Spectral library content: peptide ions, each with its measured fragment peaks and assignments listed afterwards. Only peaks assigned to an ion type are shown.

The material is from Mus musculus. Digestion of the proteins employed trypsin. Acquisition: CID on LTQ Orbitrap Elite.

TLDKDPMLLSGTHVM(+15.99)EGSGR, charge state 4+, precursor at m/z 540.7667
187.145	11	a2
215.140	7	b2
227.174	1	internal LL
378.506	1	y11+++
401.194	7	b7++
416.200	26	y12+++
453.895	23	y13+++
457.737	47	b8++
495.229	6	y9++
505.277	3	b9-H2O++
514.280	43	b9++
523.738	33	y10++
529.927	2	y15+++
530.259	3	y15+++ M+1
548.787	2	b10-H2O++
557.796	15	b10++
567.255	100	y11++
573.289	2	b5
577.306	2	b11-H2O++
586.309	1	b11++
614.791	7	y12-H2O++
623.797	87	y12++
649.310	52	y18+++
649.644	70	y18+++ M+1
670.344	5	b6
671.337	8	y13-H2O++
680.339	31	y13++
687.008	2	y19+++
801.382	27	b7
914.466	22	b8
Assignment confidence: 0.99

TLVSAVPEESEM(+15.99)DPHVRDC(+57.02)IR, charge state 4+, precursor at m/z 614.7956
187.145	13	a2
215.139	13	b2
258.145	1	internal VSA
314.208	6	b3
357.214	6	internal VSAV
401.239	2	b4
454.266	3	b5-H2O
472.280	3	b5
526.777	4	y8++
553.336	3	b6-H2O
561.263	4	y19++++
561.512	7	y19++++ M+1
561.761	7	y19++++ M+2
571.350	6	b6
584.295	2	y9++
629.278	30	y15+++
657.812	1	y10++
658.310	2	y10++ M+1
662.301	12	y16+++
685.982	6	y17+++
686.316	8	y17+++ M+1
714.993	30	y18+++
715.325	49	y18+++ M+1
722.331	2	y11++
748.015	100	y19+++
765.838	2	y12++
766.345	2	y12++ M+1
943.415	26	y15++
Assignment confidence: 0.99